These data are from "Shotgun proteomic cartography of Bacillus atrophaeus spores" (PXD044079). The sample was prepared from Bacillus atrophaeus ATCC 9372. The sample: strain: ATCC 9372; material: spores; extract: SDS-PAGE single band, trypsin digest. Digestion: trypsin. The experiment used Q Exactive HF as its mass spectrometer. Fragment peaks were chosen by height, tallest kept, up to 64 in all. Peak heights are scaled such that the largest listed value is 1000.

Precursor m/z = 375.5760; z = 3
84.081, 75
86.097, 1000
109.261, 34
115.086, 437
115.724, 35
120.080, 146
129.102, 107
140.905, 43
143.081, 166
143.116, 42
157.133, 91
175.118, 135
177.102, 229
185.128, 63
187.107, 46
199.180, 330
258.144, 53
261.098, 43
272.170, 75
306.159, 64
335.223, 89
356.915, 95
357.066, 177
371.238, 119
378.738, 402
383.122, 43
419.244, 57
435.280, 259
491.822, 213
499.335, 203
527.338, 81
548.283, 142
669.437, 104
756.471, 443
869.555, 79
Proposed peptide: AALISGIKVPR (confidence 0.99)
Modifications: none
Chemical formula: C51H93N15O13
Theoretical neutral mass: 1123.7077 Da
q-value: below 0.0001
Fragment matches:
84.081, 75 "immonium K-NH3"
86.097, 1000 "immonium L/I"
109.261, 34 "?"
115.086, 437 "a2"
115.724, 35 "?"
120.080, 146 "?"
129.102, 107 "?"
140.905, 43 "?"
143.081, 166 "b2"
143.116, 42 "?"
157.133, 91 "int AL-CO"
175.118, 135 "y1"
177.102, 229 "?"
185.128, 63 "int AL"
187.107, 46 "?"
199.180, 330 "?"
258.144, 53 "int ISG"
261.098, 43 "?"
272.170, 75 "y2"
306.159, 64 "?"
335.223, 89 "y6²⁺"
356.915, 95 "?"
357.066, 177 "?"
371.238, 119 "y3"
378.738, 402 "y7²⁺"
383.122, 43 "?"
419.244, 57 "?"
435.280, 259 "y8²⁺"
491.822, 213 "y9²⁺"
499.335, 203 "y4"
527.338, 81 "y10²⁺"
548.283, 142 "?"
669.437, 104 "y6"
756.471, 443 "y7"
869.555, 79 "y8"